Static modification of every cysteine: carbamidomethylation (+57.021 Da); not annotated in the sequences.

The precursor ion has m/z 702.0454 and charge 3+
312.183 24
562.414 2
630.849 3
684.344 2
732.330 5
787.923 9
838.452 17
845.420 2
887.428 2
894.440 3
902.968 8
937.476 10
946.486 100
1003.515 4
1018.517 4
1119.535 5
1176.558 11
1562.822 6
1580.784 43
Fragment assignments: y2 +HR = 312.183, y7 = 894.440, y10^2+ +LRP = 630.849, y13^2+ +NSL = 787.923, y14^2+ +T = 838.452, y15^2+ +E = 902.968, y16^2+ +S = 946.486, y16-H2O^2+ = 937.476
Potential peptides:
1. VLSETNSLLRPQEPLDHR, probability 0.90
Chemical formula: C90H150N28O30
Residues the ladder does not order: V1-L2, N6-L8, L9-P11, Q12-D16, H17-R18

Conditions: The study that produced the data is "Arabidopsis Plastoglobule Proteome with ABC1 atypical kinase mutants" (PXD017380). Sample organism: Arabidopsis thaliana. Sample conditions: strain: Col-0; time: 2.5 weeks growth; medium: soil, 16 hour photoperiod. Enzyme: trypsin. MS instrument: Q Exactive.